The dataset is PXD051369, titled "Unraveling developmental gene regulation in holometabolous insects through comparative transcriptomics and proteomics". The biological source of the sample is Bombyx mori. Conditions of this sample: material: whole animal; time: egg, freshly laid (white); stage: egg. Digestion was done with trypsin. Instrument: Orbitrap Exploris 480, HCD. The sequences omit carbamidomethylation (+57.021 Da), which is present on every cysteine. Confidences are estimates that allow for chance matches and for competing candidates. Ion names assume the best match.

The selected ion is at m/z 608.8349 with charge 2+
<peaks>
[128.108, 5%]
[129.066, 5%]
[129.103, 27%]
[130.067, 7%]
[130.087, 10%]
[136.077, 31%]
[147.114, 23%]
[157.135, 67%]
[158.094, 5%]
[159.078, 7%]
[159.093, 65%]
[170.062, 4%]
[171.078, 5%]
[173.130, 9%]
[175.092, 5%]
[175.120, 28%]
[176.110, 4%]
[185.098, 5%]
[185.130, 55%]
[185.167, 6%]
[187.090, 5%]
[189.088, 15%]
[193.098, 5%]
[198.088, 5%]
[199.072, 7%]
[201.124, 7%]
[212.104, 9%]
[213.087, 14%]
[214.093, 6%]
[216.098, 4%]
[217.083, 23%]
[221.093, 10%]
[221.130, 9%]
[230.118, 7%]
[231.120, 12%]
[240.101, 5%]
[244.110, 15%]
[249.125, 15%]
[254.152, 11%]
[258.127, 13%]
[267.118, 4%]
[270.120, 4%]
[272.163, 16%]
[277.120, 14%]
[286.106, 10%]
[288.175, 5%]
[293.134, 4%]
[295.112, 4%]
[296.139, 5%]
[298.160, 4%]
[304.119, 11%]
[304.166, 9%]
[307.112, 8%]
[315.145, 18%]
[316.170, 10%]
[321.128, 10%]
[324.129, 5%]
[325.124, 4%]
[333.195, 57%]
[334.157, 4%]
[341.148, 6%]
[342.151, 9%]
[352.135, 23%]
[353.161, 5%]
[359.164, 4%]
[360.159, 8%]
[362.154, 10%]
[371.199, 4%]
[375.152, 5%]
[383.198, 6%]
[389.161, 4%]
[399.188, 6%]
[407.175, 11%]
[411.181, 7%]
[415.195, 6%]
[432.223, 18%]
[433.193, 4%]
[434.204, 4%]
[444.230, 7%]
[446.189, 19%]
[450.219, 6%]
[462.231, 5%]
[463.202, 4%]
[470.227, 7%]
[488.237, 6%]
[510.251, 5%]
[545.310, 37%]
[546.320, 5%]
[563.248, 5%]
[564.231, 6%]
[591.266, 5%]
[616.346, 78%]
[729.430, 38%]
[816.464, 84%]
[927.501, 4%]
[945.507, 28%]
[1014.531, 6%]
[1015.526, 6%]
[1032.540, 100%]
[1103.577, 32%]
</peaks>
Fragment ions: a(2) at 157.135; y(1)-17 at 158.094; internal-AS at 159.078; internal-SL-28 at 173.130; y(1) at 175.120; b(2) at 185.130; internal-SE-28 at 189.088; internal-SE-18 at 199.072; internal-SL at 201.124; internal-SE at 217.083; b(3)-18 at 254.152; b(3) at 272.163; internal-SES-18 at 286.106; internal-SES at 304.119; y(2) at 304.166; internal-ASES at 375.152; b(4)-18 at 383.198; y(3)-17 at 415.195; y(3) at 432.223; b(5)-18 at 470.227; b(5) at 488.237; y(4) at 545.310; y(5) at 616.346; y(6) at 729.430; y(7) at 816.464; y(8)-18 at 927.501; y(8) at 945.507; y(9)-18 at 1014.531; y(9)-18 13C at 1015.526; y(9) at 1032.540; y(10) at 1103.577
Hits:
#1 LASESLALQER (near certain, 99%)
Elemental formula: C51H89N15O19; Monoisotopic mass: 1215.6459 Da; Matched intensity: 53%; Order not shown by the fragments: none